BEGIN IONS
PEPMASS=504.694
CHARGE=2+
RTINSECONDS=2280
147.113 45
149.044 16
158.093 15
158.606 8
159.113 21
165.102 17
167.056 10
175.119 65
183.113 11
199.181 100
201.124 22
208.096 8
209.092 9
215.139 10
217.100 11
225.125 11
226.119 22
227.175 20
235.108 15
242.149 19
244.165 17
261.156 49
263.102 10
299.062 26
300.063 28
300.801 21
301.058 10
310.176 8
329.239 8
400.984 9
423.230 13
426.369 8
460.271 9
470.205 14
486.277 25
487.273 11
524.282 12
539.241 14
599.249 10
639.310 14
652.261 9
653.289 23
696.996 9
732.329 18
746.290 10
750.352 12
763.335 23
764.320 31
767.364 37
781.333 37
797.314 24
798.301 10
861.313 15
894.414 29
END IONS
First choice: FDM[Oxidation]EC[Carbamidomethyl]YK
Probability correct: 0.90
Not ruled out: -
PTMs: oxidation on M3 and carbamidomethylation on C5 | Share of listed intensity explained: 14% | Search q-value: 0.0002 | Stretches of unproven order: none
Assignments: y1 147.113, a2 235.108, b2 263.102, y2 310.176, y3 470.205, y4 599.249, y5 746.290, y6-CH4SO 797.314, y6 861.313

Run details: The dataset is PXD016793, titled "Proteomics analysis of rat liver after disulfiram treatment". This sample is of Rattus norvegicus origin. Experimental condition: strain: Sprague-Dawley; material: liver; treatment: none (standard diet alone); dose: 0 mg/kg body weight; medium: standard diet; time: 12 weeks. Enzymatic digestion was performed using trypsin. Instrument and fragmentation method: Q Exactive, HCD.